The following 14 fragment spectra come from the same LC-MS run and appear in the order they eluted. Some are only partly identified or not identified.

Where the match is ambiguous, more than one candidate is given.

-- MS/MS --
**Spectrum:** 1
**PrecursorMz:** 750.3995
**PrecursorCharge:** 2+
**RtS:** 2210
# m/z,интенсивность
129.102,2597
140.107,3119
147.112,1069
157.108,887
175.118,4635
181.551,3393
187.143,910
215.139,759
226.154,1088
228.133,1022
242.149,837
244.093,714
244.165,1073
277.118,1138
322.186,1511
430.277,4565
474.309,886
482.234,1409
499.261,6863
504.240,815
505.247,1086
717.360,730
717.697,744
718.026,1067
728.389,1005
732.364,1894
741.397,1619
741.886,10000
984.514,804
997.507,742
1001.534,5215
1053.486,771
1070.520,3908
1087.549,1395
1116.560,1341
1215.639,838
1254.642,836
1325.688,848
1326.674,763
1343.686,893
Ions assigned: 157.108: y1-H2O, 175.118: y1, 187.143: int LT-CO, 215.139: int LT, 228.133: int QV, 242.149: int QL, 244.093: int DQ, 430.277: y3, 482.234: b4-NH3, 499.261: b4, 741.397: precursor-H2O^2, 741.886: precursor-NH3^2, 984.514: y8-NH3, 1001.534: y8, 1053.486: b9-NH3, 1070.520: b9, 1116.560: y9, 1215.639: y10, 1254.642: b10, 1325.688: b11, 1343.686: y11
Candidates:
1. RQVDQLTNDK(+56.03)AR (0.90)
Modified residues: propionylation on K10 | Share of listed intensity explained: 66% | Protein: Vimentin (VIM, P08670) | Observed mass: 1498.784 Da | Residues the ladder does not order: Q5-D9

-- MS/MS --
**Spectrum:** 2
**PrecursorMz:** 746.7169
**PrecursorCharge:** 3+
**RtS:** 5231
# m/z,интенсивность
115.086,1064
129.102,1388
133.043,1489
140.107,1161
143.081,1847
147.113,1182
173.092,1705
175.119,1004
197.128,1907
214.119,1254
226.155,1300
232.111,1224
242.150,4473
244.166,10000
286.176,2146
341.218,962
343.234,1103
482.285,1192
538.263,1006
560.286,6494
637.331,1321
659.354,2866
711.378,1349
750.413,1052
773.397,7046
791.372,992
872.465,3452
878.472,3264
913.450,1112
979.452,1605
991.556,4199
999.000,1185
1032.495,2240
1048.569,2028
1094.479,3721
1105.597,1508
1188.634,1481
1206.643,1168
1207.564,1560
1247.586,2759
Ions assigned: 115.086: a2, 129.102: y1-H2O, 133.043: immonium C(cam), 143.081: b2, 147.113: y1, 197.128: int VP, 214.119: int VN, 226.155: y2-H2O, 242.150: b3, 244.166: y2, 341.218: b4, 343.234: y3, 538.263: int ESHK(+56.03), 560.286: y5, 659.354: y6, 773.397: y7, 872.465: y8, 878.472: b8, 991.556: b9, 999.000: y18^2, 1032.495: y9, 1048.569: b10, 1105.597: b11, 1188.634: b12-H2O, 1206.643: b12, 1247.586: y12
Candidates:
1. AAVVESHK(+56.03)LGGTC(+57.02)VNVGC(+57.02)VPK (0.90)
Modified residues: propionylation on K8, carbamidomethylation on C13 and carbamidomethylation on C18 | Share of listed intensity explained: 76% | Protein: Glutathione reductase, mitochondrial (GSR, P00390) | Observed mass: 2237.129 Da | Residues the ladder does not order: E5-K8, G17-C18

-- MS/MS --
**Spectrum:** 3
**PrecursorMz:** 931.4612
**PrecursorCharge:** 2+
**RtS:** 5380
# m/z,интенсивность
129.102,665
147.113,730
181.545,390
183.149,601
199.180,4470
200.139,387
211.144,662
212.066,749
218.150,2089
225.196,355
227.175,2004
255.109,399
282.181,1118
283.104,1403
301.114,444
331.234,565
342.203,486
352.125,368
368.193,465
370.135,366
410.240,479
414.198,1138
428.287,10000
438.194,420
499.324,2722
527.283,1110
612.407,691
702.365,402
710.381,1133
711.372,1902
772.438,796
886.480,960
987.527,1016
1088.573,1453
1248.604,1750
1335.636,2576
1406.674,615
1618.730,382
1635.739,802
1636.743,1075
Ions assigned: 129.102: y1-H2O, 147.113: y1, 183.149: int PL-CO, 199.180: a2, 200.139: y2-H2O, 211.144: int PL, 218.150: y2, 227.175: b2, 282.181: int LAP, 283.104: int S(+27.99)NA-H2O, 301.114: int S(+27.99)NA, 331.234: y3, 342.203: b3, 414.198: int IS(+27.99)NA, 428.287: y4, 499.324: y5, 527.283: b5, 612.407: y6, 772.438: y7, 886.480: y8, 987.527: y9, 1088.573: y10, 1248.604: y11, 1335.636: y12, 1406.674: y13, 1618.730: y15-NH3, 1635.739: y15, 1636.743: y15 isotope
Candidates:
1. IIS(+27.99)NASC(+57.02)TTNC(+57.02)LAPLAK (0.90)
Modified residues: formylation on S3, carbamidomethylation on C7 and carbamidomethylation on C11 | Share of listed intensity explained: 85% | Protein: Glyceraldehyde-3-phosphate dehydrogenase (GAPDH, P04406) | Observed mass: 1860.908 Da | Residues the ladder does not order: none

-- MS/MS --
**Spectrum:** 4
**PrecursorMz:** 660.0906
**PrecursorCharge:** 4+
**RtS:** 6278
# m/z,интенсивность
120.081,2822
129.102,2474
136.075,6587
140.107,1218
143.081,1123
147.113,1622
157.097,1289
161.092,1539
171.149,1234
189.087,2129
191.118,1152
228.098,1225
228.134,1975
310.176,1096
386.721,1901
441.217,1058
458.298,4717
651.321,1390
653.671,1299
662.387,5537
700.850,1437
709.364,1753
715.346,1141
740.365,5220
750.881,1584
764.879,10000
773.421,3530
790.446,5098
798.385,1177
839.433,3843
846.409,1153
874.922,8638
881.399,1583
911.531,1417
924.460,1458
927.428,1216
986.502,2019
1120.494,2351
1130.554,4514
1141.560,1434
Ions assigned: 120.081: immonium F, 129.102: a2, 136.075: immonium Y, 147.113: y1, 157.097: b2, 228.134: b3, 386.721: y7-H2O^2, 458.298: y4, 662.387: y6, 700.850: b14^2, 764.879: b15^2, 773.421: y7-NH3, 790.446: y7, 846.409: b16^2, 874.922: b17^2, 924.460: b18^2
Candidates:
1. VGAVDADK(+56.03)HHSLGGQYGVQGFPTIK (0.30)
Observed mass: 2636.333 Da

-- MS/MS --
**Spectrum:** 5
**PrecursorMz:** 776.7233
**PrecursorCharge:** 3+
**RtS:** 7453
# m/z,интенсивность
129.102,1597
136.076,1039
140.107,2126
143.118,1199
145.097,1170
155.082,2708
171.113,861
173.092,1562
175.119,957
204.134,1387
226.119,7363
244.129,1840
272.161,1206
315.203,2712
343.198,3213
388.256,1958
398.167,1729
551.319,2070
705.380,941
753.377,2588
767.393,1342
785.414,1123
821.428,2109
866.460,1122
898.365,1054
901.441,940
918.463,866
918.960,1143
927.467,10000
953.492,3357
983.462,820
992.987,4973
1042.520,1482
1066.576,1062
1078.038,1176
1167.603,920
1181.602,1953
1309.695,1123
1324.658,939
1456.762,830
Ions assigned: 129.102: y1-H2O, 136.076: immonium Y, 143.118: int AV-CO, 145.097: a2, 155.082: b2-H2O, 171.113: int AV, 173.092: b2, 204.134: y2, 226.119: b3-H2O, 244.129: b3, 272.161: int TAV, 315.203: a4, 343.198: b4, 388.256: y3, 398.167: int PDGQ, 551.319: y4, 753.377: y6, 821.428: y14^2, 866.460: y7, 918.463: y16-H2O^2, 918.960: y16-NH3^2, 927.467: y16^2, 953.492: y8, 992.987: y17^2, 1042.520: y18^2, 1066.576: y9, 1078.038: y19^2, 1181.602: y10, 1309.695: y11, 1456.762: y12
Candidates:
1. ATAVMPDGQFKDISLSDYK(+56.03)GK with an M+1 precursor (0.90)
Modified residues: propionylation on K19 | Share of listed intensity explained: 86% | Protein: Peroxiredoxin-1 (PRDX1, Q06830) | Observed mass: 2327.148 Da (M+1 peak) | Residues the ladder does not order: A1-T2, P6-D7, G8-Q9, S16-D17, G20-K21

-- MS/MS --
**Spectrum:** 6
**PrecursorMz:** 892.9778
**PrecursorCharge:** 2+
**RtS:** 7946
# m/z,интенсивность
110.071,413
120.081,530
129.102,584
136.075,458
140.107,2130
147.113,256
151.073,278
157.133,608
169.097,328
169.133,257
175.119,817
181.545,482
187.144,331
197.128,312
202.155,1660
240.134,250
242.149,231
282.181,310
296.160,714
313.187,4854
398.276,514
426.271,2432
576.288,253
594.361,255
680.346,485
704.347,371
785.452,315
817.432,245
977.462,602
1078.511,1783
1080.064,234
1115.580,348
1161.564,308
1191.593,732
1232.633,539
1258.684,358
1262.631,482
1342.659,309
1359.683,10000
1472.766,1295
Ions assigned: 157.133: a1, 169.097: int PA, 175.119: y1, 242.149: int QI, 282.181: int IPA, 296.160: b2-NH3, 313.187: b2, 398.276: a3, 426.271: b3, 576.288: y4, 594.361: b5, 680.346: y11^2, 704.347: y5, 817.432: y6, 977.462: y7, 1078.511: y8, 1191.593: y9, 1262.631: y10, 1342.659: y11-NH3, 1359.683: y11, 1472.766: y12
Candidates:
1. K(+56.03)QIPAITC(+57.02)IQSQWR (0.90)
Modified residues: propionylation on K1 and carbamidomethylation on C8 | Share of listed intensity explained: 73% | Protein: Ras GTPase-activating-like protein IQGAP1 (IQGAP1, P46940) | Observed mass: 1783.941 Da | Residues the ladder does not order: K1-Q2, S11-W13

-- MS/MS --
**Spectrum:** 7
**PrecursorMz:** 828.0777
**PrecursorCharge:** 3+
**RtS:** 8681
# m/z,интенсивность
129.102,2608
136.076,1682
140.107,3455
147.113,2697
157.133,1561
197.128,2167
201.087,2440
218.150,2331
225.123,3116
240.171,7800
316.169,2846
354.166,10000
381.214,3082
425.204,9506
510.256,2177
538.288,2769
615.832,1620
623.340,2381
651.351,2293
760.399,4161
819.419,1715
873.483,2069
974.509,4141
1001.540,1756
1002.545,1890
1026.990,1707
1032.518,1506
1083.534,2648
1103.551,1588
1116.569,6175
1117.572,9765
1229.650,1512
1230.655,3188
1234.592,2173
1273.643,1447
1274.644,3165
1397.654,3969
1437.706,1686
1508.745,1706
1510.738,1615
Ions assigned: 136.076: immonium Y, 157.133: a1, 316.169: b2, 974.509: y8, 1026.990: y18^2, 1083.534: y19^2, 1103.551: y9, 1234.592: y10, 1397.654: y11, 1510.738: y12
Candidates:
1. K(+56.03)MIDAGDALIYMEPEKQVMSR with an M+1 precursor (0.40)
Observed mass: 2481.211 Da (M+1 peak)

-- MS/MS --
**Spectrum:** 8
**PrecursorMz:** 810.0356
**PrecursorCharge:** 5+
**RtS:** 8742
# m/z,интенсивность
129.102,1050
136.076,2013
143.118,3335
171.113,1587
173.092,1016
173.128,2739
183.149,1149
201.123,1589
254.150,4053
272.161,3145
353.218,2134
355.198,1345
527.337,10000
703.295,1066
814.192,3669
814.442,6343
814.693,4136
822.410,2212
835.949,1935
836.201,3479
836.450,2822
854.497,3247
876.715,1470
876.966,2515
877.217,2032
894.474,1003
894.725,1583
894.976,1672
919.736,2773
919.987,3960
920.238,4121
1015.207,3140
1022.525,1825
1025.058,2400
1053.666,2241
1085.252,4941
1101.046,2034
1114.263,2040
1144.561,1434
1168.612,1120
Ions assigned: 129.102: y1-H2O, 136.076: immonium Y, 143.118: a2, 171.113: b2, 173.092: int TA, 201.123: y2-NH3, 254.150: b3-H2O, 272.161: b3, 353.218: b4-H2O, 355.198: int KPE, 527.337: y9^2, 854.497: y15^2, 1015.207: y27^3, 1025.058: y18^2, 1053.666: y9, 1085.252: y29^3, 1114.263: y30^3, 1168.612: y31^3
Candidates:
1. GITVTAYSPLGSPDRPWAKPEDPSLLEDPK(+56.03)IKEIAAK (0.25)
2. GITVTAYSPLGSPDRPWAKPEDPSLLEDPKIK(+56.03)EIAAK (0.10)
Observed mass: 4045.142 Da

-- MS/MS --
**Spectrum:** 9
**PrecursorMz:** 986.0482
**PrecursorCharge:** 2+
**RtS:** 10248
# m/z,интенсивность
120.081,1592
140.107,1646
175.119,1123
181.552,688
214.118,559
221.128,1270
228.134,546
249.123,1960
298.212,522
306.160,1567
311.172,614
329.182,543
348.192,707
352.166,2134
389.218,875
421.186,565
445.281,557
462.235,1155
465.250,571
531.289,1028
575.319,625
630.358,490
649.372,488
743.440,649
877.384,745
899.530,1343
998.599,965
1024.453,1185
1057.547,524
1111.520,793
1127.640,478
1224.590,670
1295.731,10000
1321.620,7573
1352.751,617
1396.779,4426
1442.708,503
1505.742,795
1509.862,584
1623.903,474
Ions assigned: 120.081: immonium F, 175.119: y1, 214.118: int VN, 221.128: a2, 228.134: int NI, 249.123: b2, 311.172: int NIT-H2O, 329.182: int NIT, 348.192: b3, 462.235: b4, 531.289: y4, 575.319: b5, 630.358: y5, 743.440: y6, 899.530: y8, 998.599: y9, 1127.640: y10, 1295.731: y12, 1396.779: y13, 1509.862: y14, 1623.903: y15
Candidates:
1. TFVNITPAEVGVLVGK(+56.03)DR (0.85)
Modified residues: propionylation on K16 | Share of listed intensity explained: 57% | Protein: Profilin-1 (PFN1, P07737) | Observed mass: 1970.082 Da | Residues the ladder does not order: T1-F2, P7-A8, G11-V12, G15-D17

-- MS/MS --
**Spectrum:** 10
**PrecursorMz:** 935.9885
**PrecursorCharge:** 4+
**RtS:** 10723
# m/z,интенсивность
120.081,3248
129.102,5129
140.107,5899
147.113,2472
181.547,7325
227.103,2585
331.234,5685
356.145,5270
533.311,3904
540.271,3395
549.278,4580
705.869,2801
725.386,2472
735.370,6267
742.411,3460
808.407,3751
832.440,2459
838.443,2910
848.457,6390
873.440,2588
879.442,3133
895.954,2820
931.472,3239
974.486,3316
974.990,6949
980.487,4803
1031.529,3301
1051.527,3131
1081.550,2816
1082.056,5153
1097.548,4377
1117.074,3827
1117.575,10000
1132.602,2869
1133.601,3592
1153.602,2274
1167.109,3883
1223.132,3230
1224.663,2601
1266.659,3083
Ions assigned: 129.102: y1-H2O, 147.113: y1, 356.145: int PEE, 540.271: b10-H2O^2, 549.278: b10^2, 725.386: b7-NH3, 742.411: b7, 832.440: b24^3, 838.443: y15^2, 931.472: precursor-H2O^4, 974.486: y18^2, 974.990: y18^2 isotope, 1031.529: b30^3, 1081.550: y20^2, 1082.056: y20^2 isotope, 1097.548: b10, 1117.074: y21^2, 1117.575: y21^2 isotope, 1133.601: y10
Candidates:
1. QSKPVTTPEEIAQVATISANGDKEIGNIISDAMK(+57.02)K (0.30)
2. QSKPVTTPEEIAQVATISANGDKEIGNIISDAM(+57.02)KK (0.05)
3. QSKPVTTPEEIAQVATISANGDKEIGNIISD(+57.02)AMKK (0.05)
Observed mass: 3739.925 Da

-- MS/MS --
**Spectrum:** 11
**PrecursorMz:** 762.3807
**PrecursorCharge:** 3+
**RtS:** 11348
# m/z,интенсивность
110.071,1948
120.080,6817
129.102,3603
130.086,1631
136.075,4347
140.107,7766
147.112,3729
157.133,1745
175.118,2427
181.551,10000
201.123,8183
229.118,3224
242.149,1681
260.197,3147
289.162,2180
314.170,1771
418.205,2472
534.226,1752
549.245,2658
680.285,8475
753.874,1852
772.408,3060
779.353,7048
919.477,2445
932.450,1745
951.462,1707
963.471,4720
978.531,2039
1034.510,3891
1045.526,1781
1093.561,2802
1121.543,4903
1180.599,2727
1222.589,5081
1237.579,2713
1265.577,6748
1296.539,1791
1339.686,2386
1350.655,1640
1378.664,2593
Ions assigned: 120.080: immonium F, 157.133: a1, 175.118: y1, 289.162: y3, 314.170: b2, 418.205: y4, 549.245: y5, 680.285: y6, 779.353: y7, 932.450: b8-H2O, 963.471: y8, 1034.510: y9, 1045.526: b9-H2O, 1121.543: y10, 1222.589: y11
Candidates:
1. K(+56.03)EFSPFGTITSAK(+56.03)VMMEGGR (0.60)
2. (+56.03)-KEFSPFGTITSAK(+56.03)VMMEGGR (0.20)
Observed mass: 2284.120 Da

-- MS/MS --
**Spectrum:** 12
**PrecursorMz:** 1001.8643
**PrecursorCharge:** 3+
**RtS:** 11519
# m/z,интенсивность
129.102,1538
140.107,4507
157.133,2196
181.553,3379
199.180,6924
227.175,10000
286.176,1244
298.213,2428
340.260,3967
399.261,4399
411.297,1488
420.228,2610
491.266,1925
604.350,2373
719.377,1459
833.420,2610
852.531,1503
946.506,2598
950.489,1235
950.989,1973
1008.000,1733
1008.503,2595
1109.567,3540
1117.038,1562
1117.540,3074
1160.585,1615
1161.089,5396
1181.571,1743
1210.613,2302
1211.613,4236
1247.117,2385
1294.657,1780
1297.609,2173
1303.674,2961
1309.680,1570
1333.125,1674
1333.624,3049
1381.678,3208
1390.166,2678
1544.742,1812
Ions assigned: 399.261: b3, 1160.585: y22^2, 1210.613: y12, 1294.657: y25-NH3^2, 1309.680: y13
Candidates:
1. TLK(+56.03)LATPTYGDLNHLVSATMSGVTTSLR (0.40)
Observed mass: 3002.571 Da

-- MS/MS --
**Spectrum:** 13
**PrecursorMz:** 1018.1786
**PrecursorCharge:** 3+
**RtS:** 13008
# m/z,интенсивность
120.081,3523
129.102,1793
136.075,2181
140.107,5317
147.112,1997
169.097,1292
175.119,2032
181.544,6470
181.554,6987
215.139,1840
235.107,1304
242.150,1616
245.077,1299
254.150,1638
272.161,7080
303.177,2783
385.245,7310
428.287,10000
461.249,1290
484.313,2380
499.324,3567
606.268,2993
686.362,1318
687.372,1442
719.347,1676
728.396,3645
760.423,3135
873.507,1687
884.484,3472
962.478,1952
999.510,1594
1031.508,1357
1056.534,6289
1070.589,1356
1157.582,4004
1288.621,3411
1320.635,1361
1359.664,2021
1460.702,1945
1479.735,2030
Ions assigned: 120.081: immonium F, 129.102: y1-H2O, 147.112: y1, 169.097: int AP, 215.139: int IT, 235.107: int SF, 242.150: int LQ, 245.077: int DE, 254.150: b2-H2O, 272.161: b2, 385.245: b3, 428.287: y4, 484.313: b4, 499.324: y5, 728.396: y7, 760.423: b6, 873.507: b7, 884.484: y9, 999.510: y10, 1056.534: y11, 1070.589: b9-H2O, 1157.582: y12, 1288.621: y13, 1359.664: y14, 1460.702: y15, 1479.735: b12
Candidates:
1. SK(+56.03)IVEFLQSFDEITAMTGDGVNDAPALK (0.90)
Modified residues: propionylation on K2 | Share of listed intensity explained: 67% | Protein: Sarcoplasmic/endoplasmic reticulum calcium ATPase 2 (ATP2A2, P16615) | Observed mass: 3051.514 Da | Residues the ladder does not order: S1-K2, E5-F6, Q8-E12, G20-V21, N22-D23, P25-L27

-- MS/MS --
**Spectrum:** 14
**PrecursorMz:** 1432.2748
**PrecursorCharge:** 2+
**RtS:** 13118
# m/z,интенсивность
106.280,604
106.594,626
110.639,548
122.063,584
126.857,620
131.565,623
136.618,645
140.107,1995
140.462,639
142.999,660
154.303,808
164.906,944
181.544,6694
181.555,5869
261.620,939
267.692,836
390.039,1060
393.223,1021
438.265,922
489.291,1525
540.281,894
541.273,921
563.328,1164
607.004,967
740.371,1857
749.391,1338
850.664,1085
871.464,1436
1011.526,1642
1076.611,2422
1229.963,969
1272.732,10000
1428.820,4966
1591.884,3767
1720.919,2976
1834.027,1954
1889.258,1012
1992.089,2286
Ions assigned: 393.223: y3, 563.328: y5, 740.371: b7-H2O, 749.391: y7, 871.464: b8, 1011.526: b10-H2O, 1076.611: y10, 1272.732: y12, 1428.820: y14, 1591.884: y15, 1720.919: y16, 1834.027: y17, 1992.089: y19
Candidates:
1. GTGK(+56.03)WTAISALEYGVPVTLIGEAVFAR with an M+1 precursor (0.40)
Observed mass: 2862.535 Da (M+1 peak)

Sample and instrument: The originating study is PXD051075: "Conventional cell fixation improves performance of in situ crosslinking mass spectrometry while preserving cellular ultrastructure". The study's record names Escherichia coli and Homo sapiens. Recorded for this sample: strain: A549; material: cells; treatment: no fixation; dose: 1 mM labeling reagent; time: 30 min labeling; medium: Ham's F-12K with 10% FBS. The proteins underwent trypsin digestion. Fragment spectra were generated by HCD and measured on Orbitrap Eclipse.